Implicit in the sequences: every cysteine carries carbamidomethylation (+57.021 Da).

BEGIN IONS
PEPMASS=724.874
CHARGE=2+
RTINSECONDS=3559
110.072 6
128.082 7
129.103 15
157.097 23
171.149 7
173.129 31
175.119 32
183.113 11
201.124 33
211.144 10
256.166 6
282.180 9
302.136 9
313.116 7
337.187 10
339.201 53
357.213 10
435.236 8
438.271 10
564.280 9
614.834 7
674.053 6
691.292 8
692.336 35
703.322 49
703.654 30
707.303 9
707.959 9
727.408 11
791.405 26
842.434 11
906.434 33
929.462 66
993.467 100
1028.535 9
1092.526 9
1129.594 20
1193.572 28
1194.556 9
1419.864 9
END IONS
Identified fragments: 175.119 -> y1 +R, 435.236 -> y3 +LM(+15.99), 564.280 -> y4 +E, 692.336 -> y5 +Q, 791.405 -> y6 +V, 906.434 -> y7 +D, 993.467 -> y8 +S, 1092.526 -> y9 +V, 1193.572 -> y10 +T, 157.097 -> b2 +GV, 256.166 -> b3 +V, 357.213 -> b4 +T, 727.408 -> y6-64, 842.434 -> y7-64, 929.462 -> y8-64, 1028.535 -> y9-64, 339.201 -> b4-18, 438.271 -> b5-18, 129.103 -> a2, 173.129 -> VT-28 internal, 183.113 -> VT-18 internal, 201.124 -> VT internal, 302.136 -> VSD internal
Peptide candidates:
1. GVVTVSDVQELM(+15.99)R | near certain
Mods: oxidation on M12
Monoisotopic mass: 1447.7341 Da
Bond coverage: 10 of 12
Precursor neutral mass: 1447.733 Da
Order taken from the database: G1-V2, L11-M12

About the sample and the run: The sample was taken from Homo sapiens. Ions fragmented via HCD.